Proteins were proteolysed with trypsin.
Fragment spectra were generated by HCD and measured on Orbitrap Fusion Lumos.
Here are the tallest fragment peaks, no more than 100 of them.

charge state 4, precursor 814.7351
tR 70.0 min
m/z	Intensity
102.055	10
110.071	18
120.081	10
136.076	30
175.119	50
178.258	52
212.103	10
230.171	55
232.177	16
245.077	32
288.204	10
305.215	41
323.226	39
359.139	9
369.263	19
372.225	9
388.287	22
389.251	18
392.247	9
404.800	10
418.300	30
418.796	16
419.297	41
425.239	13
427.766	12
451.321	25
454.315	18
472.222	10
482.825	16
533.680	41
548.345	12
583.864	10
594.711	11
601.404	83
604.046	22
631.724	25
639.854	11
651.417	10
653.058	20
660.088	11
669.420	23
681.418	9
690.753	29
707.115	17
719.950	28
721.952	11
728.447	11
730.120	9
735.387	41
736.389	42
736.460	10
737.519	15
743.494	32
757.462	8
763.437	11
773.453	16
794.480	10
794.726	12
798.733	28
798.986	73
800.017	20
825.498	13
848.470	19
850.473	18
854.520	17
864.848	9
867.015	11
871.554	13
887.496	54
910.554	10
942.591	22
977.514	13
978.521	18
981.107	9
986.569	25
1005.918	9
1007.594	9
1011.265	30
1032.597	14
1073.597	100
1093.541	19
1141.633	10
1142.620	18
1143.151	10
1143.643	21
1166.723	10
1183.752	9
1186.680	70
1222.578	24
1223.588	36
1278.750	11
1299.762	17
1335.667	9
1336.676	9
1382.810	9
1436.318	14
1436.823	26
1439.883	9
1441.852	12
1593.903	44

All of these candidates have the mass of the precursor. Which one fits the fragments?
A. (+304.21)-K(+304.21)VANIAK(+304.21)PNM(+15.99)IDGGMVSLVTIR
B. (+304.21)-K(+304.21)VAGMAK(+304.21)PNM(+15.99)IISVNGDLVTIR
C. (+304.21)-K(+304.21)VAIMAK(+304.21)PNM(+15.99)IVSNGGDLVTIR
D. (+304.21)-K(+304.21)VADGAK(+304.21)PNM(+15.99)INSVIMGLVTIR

B
Number of matched b and y ions: 9 for A, 25 for B, 9 for C and 9 for D.

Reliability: secure
Ions assigned:
m/z 175.119: y1
m/z 288.204: y2
m/z 305.215: cleaved tag
m/z 359.139: int PNM(+15.99)
m/z 369.263: b1 2+
m/z 372.225: y3-NH3
m/z 389.251: y3
m/z 418.796: b2 2+
m/z 454.315: b3 2+
m/z 472.222: int PNM(+15.99)I
m/z 482.825: b4 2+
m/z 533.680: b7 3+
m/z 548.345: b5 2+
m/z 583.864: b6 2+
m/z 601.404: y5
m/z 604.046: b9 3+
m/z 653.058: b10 3+
m/z 690.753: b11 3+
m/z 728.447: b12 3+
m/z 737.519: b1
m/z 757.462: b13 3+
m/z 773.453: y7
m/z 798.733: precursor-CH4SO 4+
m/z 798.986: precursor-CH4SO 4+ iso1
m/z 800.017: b7 2+
m/z 887.496: y8
m/z 986.569: y9
m/z 1073.597: y10
m/z 1166.723: b6
m/z 1186.680: y11
m/z 1299.762: y12
m/z 1382.810: y13-CH4SO
m/z 1593.903: y15-CH4SO